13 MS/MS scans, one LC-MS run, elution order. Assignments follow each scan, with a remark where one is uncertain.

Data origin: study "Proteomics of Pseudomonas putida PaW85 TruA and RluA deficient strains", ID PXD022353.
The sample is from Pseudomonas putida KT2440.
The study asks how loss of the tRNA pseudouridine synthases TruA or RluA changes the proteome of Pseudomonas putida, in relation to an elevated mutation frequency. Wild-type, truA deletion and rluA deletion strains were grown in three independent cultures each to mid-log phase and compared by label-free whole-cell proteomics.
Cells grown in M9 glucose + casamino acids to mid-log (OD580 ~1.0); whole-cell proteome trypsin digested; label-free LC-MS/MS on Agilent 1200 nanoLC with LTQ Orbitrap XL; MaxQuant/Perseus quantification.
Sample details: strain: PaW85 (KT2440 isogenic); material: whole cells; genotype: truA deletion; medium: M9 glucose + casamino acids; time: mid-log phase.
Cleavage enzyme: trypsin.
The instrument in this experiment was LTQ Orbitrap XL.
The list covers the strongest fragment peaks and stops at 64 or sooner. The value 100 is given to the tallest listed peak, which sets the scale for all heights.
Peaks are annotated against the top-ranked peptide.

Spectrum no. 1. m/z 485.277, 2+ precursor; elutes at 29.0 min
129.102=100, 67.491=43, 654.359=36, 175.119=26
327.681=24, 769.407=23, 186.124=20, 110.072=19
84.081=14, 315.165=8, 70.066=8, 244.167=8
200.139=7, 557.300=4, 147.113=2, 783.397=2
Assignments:
129.102 y1-H2O
654.359 b6
327.681 b6^2
769.407 y7
84.081 imm. K-NH3
70.066 imm. P
244.167 y2
200.139 b2
557.300 b5
147.113 y1
Putative peptide: AKVEEPAPK via the M+1 peak, confident
Elemental formula: C43H73N11O14
Organism: Pseudomonas putida
Residues the ladder does not order: A1-K2, V3-E5

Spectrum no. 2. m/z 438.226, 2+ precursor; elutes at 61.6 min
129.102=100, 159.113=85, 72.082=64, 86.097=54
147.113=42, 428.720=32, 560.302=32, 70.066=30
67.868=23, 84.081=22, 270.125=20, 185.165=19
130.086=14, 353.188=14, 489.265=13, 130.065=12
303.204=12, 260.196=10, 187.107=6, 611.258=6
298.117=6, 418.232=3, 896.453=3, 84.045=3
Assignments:
129.102 y1-H2O
72.082 imm. V
147.113 y1
428.720 p-H2O^2
560.302 y6
84.081 imm. K-NH3
130.086 y1-NH3
489.265 y5
303.204 y3
611.258 b6-H2O
298.117 b2-NH3
418.232 y4
84.045 imm. Q-NH3
Putative peptide: QWAADGVK via the M+1 peak, confident
Elemental formula: C39H59N11O12
Organism: Pseudomonas putida
Residues the ladder does not order: Q1-W2, G6-V7

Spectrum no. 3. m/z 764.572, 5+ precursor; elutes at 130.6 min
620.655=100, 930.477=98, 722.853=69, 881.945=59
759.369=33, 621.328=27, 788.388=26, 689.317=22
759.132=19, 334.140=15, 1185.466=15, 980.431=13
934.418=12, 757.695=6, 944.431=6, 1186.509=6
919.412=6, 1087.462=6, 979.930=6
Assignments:
620.655 y16^3
930.477 y16^2
722.853 b13^2
881.945 y15^2
689.317 b6-H2O
980.431 b18^2 M+1
944.431 b17^2
979.930 b18^2
Putative peptide: TYGKPC(cam)RPAVEGQPADC(cam)APPVLDADRWQAHALDR via the M+1 peak, tentative

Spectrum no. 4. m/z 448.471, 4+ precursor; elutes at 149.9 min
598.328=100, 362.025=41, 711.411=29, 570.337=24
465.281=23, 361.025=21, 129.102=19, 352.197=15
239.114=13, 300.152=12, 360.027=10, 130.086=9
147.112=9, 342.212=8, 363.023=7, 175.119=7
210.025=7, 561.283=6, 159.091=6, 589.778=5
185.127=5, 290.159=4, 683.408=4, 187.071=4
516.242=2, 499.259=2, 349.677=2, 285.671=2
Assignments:
465.281 b4
129.102 y1-H2O
352.197 b3
239.114 b2
300.152 internal VAE
130.086 y1-NH3
147.112 y1
561.283 y5
589.778 y10^2
516.242 y9^2
349.677 y6^2
Putative peptide: HTLLM(ox)FDAFHDVAEK via the M+1 peak, confident
Elemental formula: C81H120N20O24S
Organism: Pseudomonas putida
Residues the ladder does not order: H1-T2, D7-F9, D11-E14

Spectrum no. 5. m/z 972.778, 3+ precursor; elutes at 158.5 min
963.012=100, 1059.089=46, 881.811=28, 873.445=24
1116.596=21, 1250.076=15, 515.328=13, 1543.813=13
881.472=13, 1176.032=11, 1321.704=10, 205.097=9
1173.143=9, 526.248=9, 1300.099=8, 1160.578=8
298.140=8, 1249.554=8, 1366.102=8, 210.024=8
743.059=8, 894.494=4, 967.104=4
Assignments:
873.445 y8
515.328 y5
1176.032 y22^2
1300.099 y24^2
1160.578 y10
1249.554 y23^2
967.104 p-NH3^3
Putative peptide: SVMTFGVSHHLDADGSDTWNEN(deam)GLVAR, tentative

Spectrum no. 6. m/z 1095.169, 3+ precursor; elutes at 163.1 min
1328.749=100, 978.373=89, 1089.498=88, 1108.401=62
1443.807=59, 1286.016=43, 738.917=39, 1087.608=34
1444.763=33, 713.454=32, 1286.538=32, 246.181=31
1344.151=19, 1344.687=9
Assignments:
1328.749 y13
978.373 b18^2
1089.498 p-NH3^3
1108.401 b10
1443.807 y14
1286.016 b24^2
1087.608 y10
713.454 y7
246.181 y2
Putative peptide: SC(cam)REGVC(cam)GSDGMNMNGKN(deam)GLAC(cam)ITPLSAVVK, doubtful / SC(cam)REGVC(cam)GSDGMNMN(deam)GKNGLAC(cam)ITPLSAVVK, doubtful

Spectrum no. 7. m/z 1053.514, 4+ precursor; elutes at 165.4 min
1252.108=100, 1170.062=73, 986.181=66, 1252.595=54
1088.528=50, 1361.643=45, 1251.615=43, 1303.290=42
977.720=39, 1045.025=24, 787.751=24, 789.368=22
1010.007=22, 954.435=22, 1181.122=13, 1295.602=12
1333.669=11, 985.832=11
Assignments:
1252.108 y21^2 M+1
1170.062 y20^2
1252.595 b32^3
1088.528 y19^2
1361.643 y23^2
1251.615 y21^2
1045.025 y18^2
1333.669 y11
Putative peptide: ISTPEQLKQFDAQGYYYSAEQSKPDHLVFLRDHPAE via the M+3 peak, tentative

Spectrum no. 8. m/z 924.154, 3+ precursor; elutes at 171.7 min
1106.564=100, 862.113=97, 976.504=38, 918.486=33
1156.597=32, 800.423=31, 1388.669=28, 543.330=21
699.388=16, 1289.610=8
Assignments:
918.486 p-NH3^3
1156.597 y10
800.423 y7
1388.669 b14
543.330 y5
1289.610 b13
Putative peptide: ADGSIIRFDGN(deam)AAVLLNNKQEPIGTR, tentative

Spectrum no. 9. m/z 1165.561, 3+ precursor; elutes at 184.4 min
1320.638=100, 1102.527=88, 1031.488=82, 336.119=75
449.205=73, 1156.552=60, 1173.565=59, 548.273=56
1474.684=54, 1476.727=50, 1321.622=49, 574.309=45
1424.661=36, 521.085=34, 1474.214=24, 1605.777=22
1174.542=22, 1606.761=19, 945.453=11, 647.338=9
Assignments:
1320.638 y12
1102.527 y10
1031.488 y9
336.119 b3
449.205 b4
1156.552 y11-NH3
1173.565 y11
548.273 b5
1476.727 y14
574.309 y4
1424.661 y28^2
1474.214 y29^2
1605.777 y15
945.453 b19^2
647.338 b6
Putative peptide: DGYLVVN(deam)GGREGNATATNVEGVFAAGDVADHVYR, leaning / DGYLVVNGGREGN(deam)ATATNVEGVFAAGDVADHVYR, doubtful / DGYLVVNGGREGNATATN(deam)VEGVFAAGDVADHVYR, doubtful
Organism: Pseudomonas putida

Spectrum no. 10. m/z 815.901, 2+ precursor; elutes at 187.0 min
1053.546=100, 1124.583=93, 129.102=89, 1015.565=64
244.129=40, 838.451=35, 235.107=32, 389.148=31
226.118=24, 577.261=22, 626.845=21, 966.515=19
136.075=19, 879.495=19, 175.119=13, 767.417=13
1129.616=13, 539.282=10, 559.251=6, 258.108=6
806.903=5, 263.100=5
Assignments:
1053.546 y9
1124.583 y10
244.129 internal DK
838.451 y7
235.107 a2
577.261 b5
626.845 y11^2
966.515 y8
175.119 y1
767.417 y6
559.251 b5-H2O
263.100 b2
Putative peptide: DFDKASQAFNAFLR via the M+1 peak, confident
Elemental formula: C74H108N20O22
Organism: Pseudomonas putida
Residues the ladder does not order: D1-F2, F9-L13

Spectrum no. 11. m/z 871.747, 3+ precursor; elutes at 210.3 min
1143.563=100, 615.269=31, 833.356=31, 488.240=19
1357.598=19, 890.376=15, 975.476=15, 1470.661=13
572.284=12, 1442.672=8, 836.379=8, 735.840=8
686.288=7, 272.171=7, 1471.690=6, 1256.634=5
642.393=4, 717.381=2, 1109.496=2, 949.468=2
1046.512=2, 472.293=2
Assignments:
1143.563 y10
615.269 b12^2
833.356 b7
488.240 y8^2
1357.598 b13
890.376 b8
975.476 y8
1470.661 b14
572.284 y10^2
1442.672 a14
735.840 b14^2
686.288 b6
1256.634 y11
1046.512 y9
Putative peptide: C(pyrocam)SRGELFGPGNAQLPAPNMLMVDR, doubtful

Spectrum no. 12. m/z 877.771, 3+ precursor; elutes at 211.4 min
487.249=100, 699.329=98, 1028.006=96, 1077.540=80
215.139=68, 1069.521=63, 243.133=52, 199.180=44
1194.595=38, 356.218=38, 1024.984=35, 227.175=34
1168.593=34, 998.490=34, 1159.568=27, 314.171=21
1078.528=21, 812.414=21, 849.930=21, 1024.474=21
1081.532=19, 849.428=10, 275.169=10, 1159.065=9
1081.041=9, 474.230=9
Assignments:
1028.006 y18^2
1077.540 y19^2
215.139 a2
243.133 b2
1194.595 y21^2
1159.568 y20^2 M+1
314.171 b3
849.930 b15-H2O^2
849.428 y15^2
275.169 y3
1159.065 y20^2
Putative peptide: ELAYVDEIAGLEQREYLAEYAGK via the M+1 peak, fairly confident
Elemental formula: C118H180N28O40
Organism: Pseudomonas putida
Residues the ladder does not order: E1-L2, D6-I8, A9-Y20, A21-K23

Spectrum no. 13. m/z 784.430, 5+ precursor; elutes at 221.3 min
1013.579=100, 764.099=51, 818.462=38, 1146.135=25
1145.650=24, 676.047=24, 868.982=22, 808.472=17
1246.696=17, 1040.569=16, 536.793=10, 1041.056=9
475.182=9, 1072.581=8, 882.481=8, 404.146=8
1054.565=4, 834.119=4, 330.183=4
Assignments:
1145.650 b21^2
808.472 b7-H2O
1040.569 b19^2
536.793 y9^2
1072.581 y9
1054.565 y20^2
Putative peptide: DTIRQLVQQALTQLVTDGVLPEGLSPAIQVENARDK via the M+2 peak, tentative